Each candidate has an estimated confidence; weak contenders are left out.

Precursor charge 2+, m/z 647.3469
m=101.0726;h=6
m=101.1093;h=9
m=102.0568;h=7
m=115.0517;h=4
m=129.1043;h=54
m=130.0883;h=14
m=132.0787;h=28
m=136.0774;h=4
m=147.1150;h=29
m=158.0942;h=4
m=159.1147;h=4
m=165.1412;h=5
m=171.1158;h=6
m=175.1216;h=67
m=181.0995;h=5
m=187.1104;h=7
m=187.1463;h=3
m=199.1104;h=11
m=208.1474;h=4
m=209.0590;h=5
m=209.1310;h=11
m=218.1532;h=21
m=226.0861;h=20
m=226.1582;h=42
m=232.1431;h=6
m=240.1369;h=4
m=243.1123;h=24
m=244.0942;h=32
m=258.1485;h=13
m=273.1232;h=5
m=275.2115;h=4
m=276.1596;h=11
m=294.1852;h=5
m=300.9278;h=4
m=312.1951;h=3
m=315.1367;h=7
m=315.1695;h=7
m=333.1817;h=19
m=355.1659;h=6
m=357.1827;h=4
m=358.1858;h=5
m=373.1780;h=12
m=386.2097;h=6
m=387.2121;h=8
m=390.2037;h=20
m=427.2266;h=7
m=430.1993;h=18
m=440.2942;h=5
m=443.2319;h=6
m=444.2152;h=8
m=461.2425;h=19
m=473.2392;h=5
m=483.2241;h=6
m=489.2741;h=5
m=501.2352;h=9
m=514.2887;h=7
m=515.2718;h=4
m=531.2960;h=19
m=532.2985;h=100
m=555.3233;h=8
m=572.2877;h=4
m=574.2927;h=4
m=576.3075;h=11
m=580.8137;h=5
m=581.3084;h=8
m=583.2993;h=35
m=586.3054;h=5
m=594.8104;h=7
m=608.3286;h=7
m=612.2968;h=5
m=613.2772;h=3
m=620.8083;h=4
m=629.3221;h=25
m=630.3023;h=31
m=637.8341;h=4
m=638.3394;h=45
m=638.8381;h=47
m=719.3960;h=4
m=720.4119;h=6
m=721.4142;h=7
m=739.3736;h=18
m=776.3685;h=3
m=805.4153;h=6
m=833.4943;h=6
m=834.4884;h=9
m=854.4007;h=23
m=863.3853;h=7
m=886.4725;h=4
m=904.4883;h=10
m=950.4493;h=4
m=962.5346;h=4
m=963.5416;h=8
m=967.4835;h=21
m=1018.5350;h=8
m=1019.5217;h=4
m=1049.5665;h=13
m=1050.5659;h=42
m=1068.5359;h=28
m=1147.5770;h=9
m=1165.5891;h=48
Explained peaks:
147.1150 y1 +K
276.1596 y2 +E
390.2037 y3 +N
489.2741 y4 +V
576.3075 y5 +S
739.3736 y6 +Y
854.4007 y7 +D
967.4835 y8 +I
1068.5359 y9 +T
1165.5891 y10 +P
583.2993 y10^2
226.1582 b2 +KP
440.2942 b4 +TI
555.3233 b5 +D
805.4153 b7 +YS
904.4883 b8 +V
1018.5350 b9 +N
1147.5770 b10 +E
574.2927 b10^2
129.1043 y1-18
130.0883 y1-17
258.1485 y2-18
373.1780 y3-17
208.1474 b2-18
209.1310 b2-17
886.4725 b8-18
101.1093 a1
638.3394 prec-18^2
638.8381 prec-17^2
294.1852 int PTI-18
312.1951 int PTI
427.2266 int PTID
430.1993 int SVNE
102.0568 immonium E
136.0774 immonium Y
Matches:
- KPTIDYSVNEK	99%
Chemical formula: C57H92N14O20; Calculated mass: 1292.6612 Da; Precursor error: +13.9 ppm; Matched intensity: 44%; Residues the ladder does not order: none

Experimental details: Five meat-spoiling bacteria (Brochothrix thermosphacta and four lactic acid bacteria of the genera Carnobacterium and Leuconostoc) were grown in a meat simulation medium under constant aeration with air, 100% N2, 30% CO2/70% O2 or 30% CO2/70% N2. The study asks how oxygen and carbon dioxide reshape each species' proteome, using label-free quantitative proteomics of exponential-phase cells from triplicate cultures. The sample: material: bacterial cells; medium: meat simulation medium; time: exponential growth phase. The proteins had been digested by trypsin. Instrument and fragmentation method: Q Exactive HF-X, HCD.